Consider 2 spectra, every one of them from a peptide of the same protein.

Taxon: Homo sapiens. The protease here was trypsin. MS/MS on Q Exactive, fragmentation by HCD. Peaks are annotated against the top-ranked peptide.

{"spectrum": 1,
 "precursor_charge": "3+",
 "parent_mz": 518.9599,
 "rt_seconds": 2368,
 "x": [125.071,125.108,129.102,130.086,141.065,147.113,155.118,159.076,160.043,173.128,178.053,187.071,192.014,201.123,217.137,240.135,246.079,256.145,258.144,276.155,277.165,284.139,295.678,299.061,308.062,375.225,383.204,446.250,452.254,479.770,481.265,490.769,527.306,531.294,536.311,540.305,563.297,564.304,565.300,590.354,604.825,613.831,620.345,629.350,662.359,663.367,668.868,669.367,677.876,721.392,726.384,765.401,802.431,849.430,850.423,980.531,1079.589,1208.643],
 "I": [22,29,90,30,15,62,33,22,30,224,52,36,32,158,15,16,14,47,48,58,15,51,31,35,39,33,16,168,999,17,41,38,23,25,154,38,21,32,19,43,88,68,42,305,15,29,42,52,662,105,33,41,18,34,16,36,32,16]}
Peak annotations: 147.113 (y1), 276.155 (y2), 375.225 (y3), 590.354 (y5), 295.678 (y5++), 802.431 (y7), 479.770 (y8++), 536.311 (y9++), 629.350 (y10++), 677.876 (y11++), 452.254 (y11+++), 721.392 (y12++), 481.265 (y12+++), 201.123 (b2), 129.102 (y1-H2O), 130.086 (y1-NH3), 258.144 (y2-H2O), 527.306 (y9-H2O++), 620.345 (y10-H2O++), 668.868 (y11-H2O++), 669.367 (y11-NH3++), 173.128 (a2), 256.145 (internal PW-CO), 284.139 (internal PW), 765.401 (internal PWIRPD)
Match: LSPWIRPDSKVEK
Posterior probability: 99%
Other possibilities: none

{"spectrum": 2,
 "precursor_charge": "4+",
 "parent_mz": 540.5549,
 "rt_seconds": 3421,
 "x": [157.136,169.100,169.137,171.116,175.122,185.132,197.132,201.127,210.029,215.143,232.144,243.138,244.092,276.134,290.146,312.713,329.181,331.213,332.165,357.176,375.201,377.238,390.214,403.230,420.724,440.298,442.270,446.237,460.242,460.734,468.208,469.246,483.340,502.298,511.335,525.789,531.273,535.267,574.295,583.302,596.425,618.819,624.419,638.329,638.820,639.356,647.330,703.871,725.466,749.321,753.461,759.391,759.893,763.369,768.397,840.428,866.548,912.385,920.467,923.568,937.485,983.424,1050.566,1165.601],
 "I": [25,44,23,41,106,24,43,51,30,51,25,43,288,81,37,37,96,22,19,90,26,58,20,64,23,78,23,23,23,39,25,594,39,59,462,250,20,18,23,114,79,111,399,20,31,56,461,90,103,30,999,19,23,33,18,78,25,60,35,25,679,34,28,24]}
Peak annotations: 290.146 (y2), 403.230 (y3), 502.298 (y4), 639.356 (y5), 840.428 (y7), 420.724 (y7++), 937.485 (y8), 469.246 (y8++), 1050.566 (y9), 525.789 (y9++), 1165.601 (y10), 583.302 (y10++), 618.819 (y11++), 647.330 (y12++), 703.871 (y13++), 768.397 (y14++), 171.116 (b3++), 440.298 (b4), 511.335 (b5), 624.419 (b6), 312.713 (b6++), 753.461 (b7), 377.238 (b7++), 866.548 (b8), 923.568 (b9), 243.138 (y4-NH3++), 460.242 (y8-H2O++), 460.734 (y8-NH3++), 574.295 (y10-H2O++), 638.329 (y12-H2O++), 638.820 (y12-NH3++), 759.391 (y14-H2O++), 483.340 (a5), 596.425 (a6), 725.466 (a7), 244.092 (internal GAD), 357.176 (internal IGAD), 759.893 (y14-H2O++ isotope)
Match: RIAVALEIGADLPSNHVIDR
Posterior probability: 99%
Other possibilities: none

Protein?
Protein arginine N-methyltransferase 5 (PRMT5, O14744).

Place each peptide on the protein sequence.
LSPWIRPDSKVEK (86-98), RIAVALEIGADLPSNHVIDR (201-220).

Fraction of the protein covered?
5% (33 of 637 residues).